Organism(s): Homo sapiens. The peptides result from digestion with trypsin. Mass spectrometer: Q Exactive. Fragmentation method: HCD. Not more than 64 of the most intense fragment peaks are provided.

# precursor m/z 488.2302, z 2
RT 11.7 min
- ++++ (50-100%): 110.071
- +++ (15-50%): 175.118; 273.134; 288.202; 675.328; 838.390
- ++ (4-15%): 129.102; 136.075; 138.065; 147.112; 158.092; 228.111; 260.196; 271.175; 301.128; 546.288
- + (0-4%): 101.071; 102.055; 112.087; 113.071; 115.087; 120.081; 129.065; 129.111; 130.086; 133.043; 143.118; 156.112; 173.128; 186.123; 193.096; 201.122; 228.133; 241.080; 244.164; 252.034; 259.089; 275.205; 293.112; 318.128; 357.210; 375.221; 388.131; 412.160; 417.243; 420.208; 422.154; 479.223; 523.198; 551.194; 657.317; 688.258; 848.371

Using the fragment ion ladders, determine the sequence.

The precursor's neutral mass is 974.446 Da, given m/z 488.2302 and charge 2+.

y series from the C-terminal end, starting value H2O + H+ (19.018):
y1 175.118: +156.100 = R
y2 288.202: +113.084 = L/I
y3 417.243: +129.041 = E
y4 546.288: +129.045 = E
y5 675.328: +129.040 = E
y6 838.390: +163.062 = Y
The last y ion falls 137.06 short of MH+, which corresponds to H

b ladder from the N-terminus, baseline proton = 1.007:
b2 301.128: +300.121 = possibly H + Y, or N + W (order not shown)
b? 688.258: +387.130 = an unassigned stretch
MH+ - H2O - last b ion: 269.18 = possibly L/I + R (order not shown)

Match = HYEEELR, mass (calc.) = 974.446 Da. Telling L from I takes more than these masses.

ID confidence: very high
Fragment matches: y1 (175.118), y2 (288.202), y3 (417.243), y4 (546.288), y5 (675.328), y6 (838.390), b2 (301.128), b5 (688.258), y1-17 (158.092), y2-17 (271.175), y5-18 (657.317), b3-18 (412.160), a2 (273.134), precursor-18^2 (479.223), internal-EE-18 (241.080), internal-EE (259.089), internal-YE (293.112), internal-EEE (388.131), internal-YEE (422.154), internal-YEEE (551.194), imm E (102.055), imm H (110.071), imm R-17 (112.087), imm Y (136.075)